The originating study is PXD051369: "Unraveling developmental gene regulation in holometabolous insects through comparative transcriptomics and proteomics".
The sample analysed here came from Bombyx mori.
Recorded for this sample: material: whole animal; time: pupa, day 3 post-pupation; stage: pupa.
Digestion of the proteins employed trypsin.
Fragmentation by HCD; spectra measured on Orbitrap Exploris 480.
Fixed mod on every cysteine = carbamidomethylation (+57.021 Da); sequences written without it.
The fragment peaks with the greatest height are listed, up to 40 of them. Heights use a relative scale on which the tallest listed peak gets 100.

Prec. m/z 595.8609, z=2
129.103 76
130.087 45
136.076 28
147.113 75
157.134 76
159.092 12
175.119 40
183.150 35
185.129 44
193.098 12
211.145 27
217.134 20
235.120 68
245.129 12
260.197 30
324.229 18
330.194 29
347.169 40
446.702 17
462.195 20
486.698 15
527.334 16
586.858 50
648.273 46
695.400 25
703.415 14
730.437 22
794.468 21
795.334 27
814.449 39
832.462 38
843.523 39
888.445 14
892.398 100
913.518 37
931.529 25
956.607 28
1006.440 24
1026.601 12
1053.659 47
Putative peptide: HPLLLEEVIK, 99%
Molecular formula: C56H95N13O15
Mass error: +0.2 ppm
Matched intensity: 58%
Backbone bonds with an ion: 8 of 9
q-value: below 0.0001
Protein's organism: Bombyx mori
Measured neutral mass: 1189.707 Da
Order not shown by the fragments: L5-E6
Fragment ions: 147.113 is y1, 260.197 is y2, 730.437 is y6, 843.523 is y7, 956.607 is y8, 1053.659 is y9, 527.334 is y9^2, 235.120 is b2, 703.415 is b6, 832.462 is b7, 931.529 is b8, 129.103 is y1-H2O, 130.087 is y1-NH3, 330.194 is b3-H2O, 814.449 is b7-H2O, 913.518 is b8-H2O, 1026.601 is b9-H2O, 586.858 is precursor-H2O^2, 183.150 is internal-PL-CO, 211.145 is internal-PL, 324.229 is internal-PLL, 695.400 is internal-PLLLEE